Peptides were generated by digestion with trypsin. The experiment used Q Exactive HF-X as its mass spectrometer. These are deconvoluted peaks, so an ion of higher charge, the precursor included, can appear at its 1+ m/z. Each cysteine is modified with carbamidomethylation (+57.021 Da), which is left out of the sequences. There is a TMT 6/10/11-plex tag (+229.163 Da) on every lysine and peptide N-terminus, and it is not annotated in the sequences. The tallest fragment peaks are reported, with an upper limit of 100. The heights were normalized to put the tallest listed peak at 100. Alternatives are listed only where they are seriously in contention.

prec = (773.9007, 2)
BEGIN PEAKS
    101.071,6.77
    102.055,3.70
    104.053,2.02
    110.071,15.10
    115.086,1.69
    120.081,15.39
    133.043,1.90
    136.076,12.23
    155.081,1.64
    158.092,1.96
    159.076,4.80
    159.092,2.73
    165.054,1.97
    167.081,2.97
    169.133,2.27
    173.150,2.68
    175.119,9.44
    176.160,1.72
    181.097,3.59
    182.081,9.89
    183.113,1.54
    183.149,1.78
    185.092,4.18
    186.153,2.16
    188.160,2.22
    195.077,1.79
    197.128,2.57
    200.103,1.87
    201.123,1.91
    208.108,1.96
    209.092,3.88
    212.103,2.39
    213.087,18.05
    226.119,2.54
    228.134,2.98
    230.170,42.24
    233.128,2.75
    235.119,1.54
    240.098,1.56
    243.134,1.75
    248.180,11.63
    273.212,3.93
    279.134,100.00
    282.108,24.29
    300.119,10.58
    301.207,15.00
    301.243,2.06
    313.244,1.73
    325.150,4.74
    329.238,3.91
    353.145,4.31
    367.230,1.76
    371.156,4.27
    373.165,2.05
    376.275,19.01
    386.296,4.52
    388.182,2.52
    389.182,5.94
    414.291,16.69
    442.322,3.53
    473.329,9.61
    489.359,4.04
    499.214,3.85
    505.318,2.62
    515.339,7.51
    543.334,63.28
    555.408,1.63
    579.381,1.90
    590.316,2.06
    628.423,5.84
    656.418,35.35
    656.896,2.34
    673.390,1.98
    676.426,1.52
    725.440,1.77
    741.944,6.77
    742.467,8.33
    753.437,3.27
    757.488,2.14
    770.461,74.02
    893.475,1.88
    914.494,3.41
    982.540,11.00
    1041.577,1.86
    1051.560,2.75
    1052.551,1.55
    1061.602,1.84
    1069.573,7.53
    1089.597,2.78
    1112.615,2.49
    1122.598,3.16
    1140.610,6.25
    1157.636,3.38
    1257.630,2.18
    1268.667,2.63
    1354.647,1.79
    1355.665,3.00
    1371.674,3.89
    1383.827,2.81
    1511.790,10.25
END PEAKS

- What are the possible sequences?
  AIEINPDSAQPY
Est. probability: 0.99
Runners-up: -

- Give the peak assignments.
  [(279.134, "y2+"), (770.461, "b5+"), (543.334, "b3+"), (230.170, "cleaved tag"), (656.418, "b4+"), (282.108, "int. PDS-H2O"), (213.087, "int. PD"), (414.291, "b2+"), (301.207, "b1+"), (136.076, "imm Y"), (982.540, "b7+"), (300.119, "int. PDS"), (182.081, "y1+"), (742.467, "a5+"), (1069.573, "b8+"), (515.339, "a3+"), (101.071, "imm Q"), (1140.610, "b9+"), (389.182, "y3-H2O+"), (628.423, "a4+"), (159.076, "int. SA"), (386.296, "a2+"), (371.156, "int. PDSA"), (185.092, "int. PD-CO"), (273.212, "a1+"), (499.214, "int. PDSAQ"), (102.055, "imm E"), (753.437, "b5-NH3+"), (1122.598, "b9-H2O+"), (228.134, "int. IN"), (1051.560, "b8-H2O+"), (1268.667, "b10+"), (226.119, "int. QP"), (1112.615, "a9+"), (212.103, "int. NP"), (200.103, "int. AQ"), (1041.577, "a8+"), (243.134, "int. IE"), (1052.551, "b8-NH3+")]

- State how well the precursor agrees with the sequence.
  theoretical_mz=773.9012; error=-0.6 ppm.

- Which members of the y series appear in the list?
  y1 and y2.

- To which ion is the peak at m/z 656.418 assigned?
  The ion at m/z 656.418 is b4+, corresponding to the first 4 residues (AIEI), charge 1+.